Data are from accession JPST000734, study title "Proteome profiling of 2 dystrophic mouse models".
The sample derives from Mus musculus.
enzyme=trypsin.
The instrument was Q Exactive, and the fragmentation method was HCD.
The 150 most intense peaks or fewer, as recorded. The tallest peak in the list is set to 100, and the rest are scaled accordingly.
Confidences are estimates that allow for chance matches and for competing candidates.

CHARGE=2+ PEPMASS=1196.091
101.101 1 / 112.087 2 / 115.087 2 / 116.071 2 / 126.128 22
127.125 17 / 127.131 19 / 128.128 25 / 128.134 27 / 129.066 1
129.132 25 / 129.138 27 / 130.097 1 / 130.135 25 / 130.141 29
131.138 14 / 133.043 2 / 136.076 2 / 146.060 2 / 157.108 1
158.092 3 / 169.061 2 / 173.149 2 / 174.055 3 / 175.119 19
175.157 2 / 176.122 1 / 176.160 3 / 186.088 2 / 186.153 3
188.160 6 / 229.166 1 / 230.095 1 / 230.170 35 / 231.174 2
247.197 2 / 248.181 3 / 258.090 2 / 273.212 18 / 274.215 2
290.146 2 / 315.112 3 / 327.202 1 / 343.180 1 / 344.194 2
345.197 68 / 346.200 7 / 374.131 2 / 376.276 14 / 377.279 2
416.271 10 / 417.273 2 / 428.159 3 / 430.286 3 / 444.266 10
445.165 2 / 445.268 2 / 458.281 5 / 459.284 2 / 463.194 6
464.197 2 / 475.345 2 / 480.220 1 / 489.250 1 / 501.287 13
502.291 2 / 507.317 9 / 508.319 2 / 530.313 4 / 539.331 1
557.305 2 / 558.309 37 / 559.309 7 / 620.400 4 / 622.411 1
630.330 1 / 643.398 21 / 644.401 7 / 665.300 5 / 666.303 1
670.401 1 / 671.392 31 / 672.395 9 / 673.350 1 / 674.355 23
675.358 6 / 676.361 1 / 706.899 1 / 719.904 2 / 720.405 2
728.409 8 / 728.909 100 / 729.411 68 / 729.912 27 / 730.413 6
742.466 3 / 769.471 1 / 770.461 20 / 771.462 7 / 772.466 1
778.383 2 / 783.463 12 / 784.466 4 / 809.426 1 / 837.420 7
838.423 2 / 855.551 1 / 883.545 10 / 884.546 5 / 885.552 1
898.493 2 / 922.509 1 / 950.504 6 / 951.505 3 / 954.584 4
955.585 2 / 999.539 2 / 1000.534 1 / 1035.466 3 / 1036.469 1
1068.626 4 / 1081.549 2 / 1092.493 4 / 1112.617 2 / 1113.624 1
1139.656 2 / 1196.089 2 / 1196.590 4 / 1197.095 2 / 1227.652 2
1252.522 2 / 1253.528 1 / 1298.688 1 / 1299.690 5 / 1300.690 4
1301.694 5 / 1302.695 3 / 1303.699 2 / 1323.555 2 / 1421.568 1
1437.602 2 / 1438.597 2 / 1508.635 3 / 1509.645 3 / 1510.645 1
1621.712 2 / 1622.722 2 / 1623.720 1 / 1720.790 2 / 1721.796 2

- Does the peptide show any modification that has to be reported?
  Yes, it bears a TMT 6/10/11-plex tag on the N-terminus, carbamidomethylation on C11, carbamidomethylation on C14 and oxidation to kynurenine on W18.

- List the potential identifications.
  (tmt)-DVGGIVLANAC(cam)GPC(cam)IGQW(kyn)DR (0.90)

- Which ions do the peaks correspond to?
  {"175.119": "y1", "290.146": "y2", "480.220": "y3", "665.300": "y5", "778.383": "y6", "1035.466": "y8", "1092.493": "y9", "1252.522": "y10", "1323.555": "y11", "1437.602": "y12", "1508.635": "y13", "1621.712": "y14", "1720.790": "y15", "345.197": "b1", "444.266": "b2", "501.287": "b3", "558.309": "b4", "671.392": "b5", "770.461": "b6", "883.545": "b7", "954.584": "b8", "1068.626": "b9", "1139.656": "b10", "1299.690": "b11", "157.108": "y1-H2O", "158.092": "y1-NH3", "463.194": "y3-NH3", "416.271": "a2", "530.313": "a4", "643.398": "a5", "742.466": "a6", "855.551": "a7", "1196.089": "prec++", "186.088": "internal AN", "230.095": "internal PC(cam)-CO", "258.090": "internal PC(cam)", "315.112": "internal C(cam)GP", "327.202": "internal VGGI", "112.087": "immonium R-NH3", "133.043": "immonium C(cam)", "230.170": "tag ion", "126.128": "reporter", "127.125": "reporter", "127.131": "reporter", "128.128": "reporter", "128.134": "reporter", "129.132": "reporter", "129.138": "reporter", "130.135": "reporter", "130.141": "reporter", "131.138": "reporter", "176.122": "y1 isotope", "231.174": "tag ion isotope", "346.200": "b1 isotope", "417.273": "a2 isotope", "445.268": "b2 isotope", "464.197": "y3-NH3 isotope", "502.291": "b3 isotope", "559.309": "b4 isotope", "644.401": "a5 isotope", "666.303": "y5 isotope", "672.395": "b5 isotope", "771.462": "b6 isotope", "772.466": "b6 2nd isotope", "884.546": "b7 isotope", "885.552": "b7 2nd isotope", "955.585": "b8 isotope", "1036.469": "y8 isotope", "1196.590": "prec++ isotope", "1197.095": "prec++ 2nd isotope", "1253.528": "y10 isotope", "1300.690": "b11 isotope", "1301.694": "b11 2nd isotope", "1302.695": "b11 3rd isotope", "1438.597": "y12 isotope", "1509.645": "y13 isotope", "1510.645": "y13 2nd isotope", "1622.722": "y14 isotope", "1623.720": "y14 2nd isotope", "1721.796": "y15 isotope"}

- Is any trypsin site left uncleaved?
  No missed sites.